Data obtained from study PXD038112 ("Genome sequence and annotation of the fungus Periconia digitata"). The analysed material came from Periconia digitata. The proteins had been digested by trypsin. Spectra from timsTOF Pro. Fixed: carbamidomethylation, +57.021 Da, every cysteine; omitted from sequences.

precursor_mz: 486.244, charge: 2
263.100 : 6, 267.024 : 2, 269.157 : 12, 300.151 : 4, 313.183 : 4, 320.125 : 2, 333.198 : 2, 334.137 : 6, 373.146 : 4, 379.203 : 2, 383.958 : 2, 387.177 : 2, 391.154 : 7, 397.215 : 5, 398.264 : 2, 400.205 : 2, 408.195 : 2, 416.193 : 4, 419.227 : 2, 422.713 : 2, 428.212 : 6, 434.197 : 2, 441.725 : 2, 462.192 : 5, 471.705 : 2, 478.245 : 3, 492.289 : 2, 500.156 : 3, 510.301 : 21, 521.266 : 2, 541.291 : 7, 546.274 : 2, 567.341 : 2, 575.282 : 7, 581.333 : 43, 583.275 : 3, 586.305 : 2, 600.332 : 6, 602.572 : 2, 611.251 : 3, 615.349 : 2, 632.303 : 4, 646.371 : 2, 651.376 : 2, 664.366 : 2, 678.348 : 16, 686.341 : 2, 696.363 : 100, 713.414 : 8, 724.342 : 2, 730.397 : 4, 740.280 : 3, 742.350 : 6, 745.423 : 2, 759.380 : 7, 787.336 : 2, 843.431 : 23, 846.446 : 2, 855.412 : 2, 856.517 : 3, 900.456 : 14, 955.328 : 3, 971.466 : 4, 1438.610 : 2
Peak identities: 696.363 [y6], 581.333 [y5], 843.431 [y7], 510.301 [y4], 678.348 [y6-H2O], 900.456 [y8], 269.157 [y2], 391.154 [b4], 575.282 [b6], 334.137 [internal FDA], 428.212 [internal DAIQ], 263.100 [internal FD], 397.215 [y3], 462.192 [b5], 313.183 [internal AIQ], 300.151 [internal DAI], 373.146 [b4-H2O], 434.197 [a5], 379.203 [y3-H2O], 492.289 [y4-H2O], 441.725 [y8-H2O 2+]
Sequences that fit:
1. AGFDAIQIH (99%)
Chemical formula: C44H66N12O13; Calculated monoisotopic mass: 970.4872 Da; Bond coverage: 7 of 8; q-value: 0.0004; Species: Periconia digitata; Measured neutral mass: 970.473 Da; Termini: one end was not made by the enzyme; Order taken from the database: I8-H9